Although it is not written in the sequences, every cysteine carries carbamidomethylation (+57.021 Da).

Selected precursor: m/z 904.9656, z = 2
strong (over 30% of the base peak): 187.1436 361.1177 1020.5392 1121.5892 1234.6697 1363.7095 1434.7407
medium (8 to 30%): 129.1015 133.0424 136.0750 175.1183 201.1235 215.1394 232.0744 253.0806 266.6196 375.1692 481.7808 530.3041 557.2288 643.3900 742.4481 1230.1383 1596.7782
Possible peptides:
- TICAEITDYVLNQLR (0.99)
Formula: C78H129N21O26S
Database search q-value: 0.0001
Source protein: Uncharacterized protein (ASPBRDRAFT_51720, A0A1L9UWX1)
Location: 77-91
Organism: Aspergillus brasiliensis
Observed mass: 1807.917 Da
Residues the ladder does not order: T1-I2, D8-Y9, N12-L14
Peaks accounted for: 175.1183 is y1; 530.3041 is y4; 643.3900 is y5; 742.4481 is y6; 1020.5392 is y8; 1121.5892 is y9; 1234.6697 is y10; 1363.7095 is y11; 1434.7407 is y12; 215.1394 is b2; 375.1692 is b3; 557.2288 is b5-H2O; 187.1436 is a2; 232.0744 is int(CA); 361.1177 is int(CAE); 133.0424 is immonium C(cam); 136.0750 is immonium Y

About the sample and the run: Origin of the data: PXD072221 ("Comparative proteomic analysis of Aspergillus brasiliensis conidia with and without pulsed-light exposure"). Source species: Aspergillus brasiliensis CBS 101740. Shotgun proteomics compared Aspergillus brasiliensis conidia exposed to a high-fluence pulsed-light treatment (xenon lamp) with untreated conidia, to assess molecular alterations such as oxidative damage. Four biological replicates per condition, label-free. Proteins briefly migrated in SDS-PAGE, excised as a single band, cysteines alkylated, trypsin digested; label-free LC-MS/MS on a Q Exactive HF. Proteins were subjected to digestion with trypsin. Recorded on Q Exactive HF.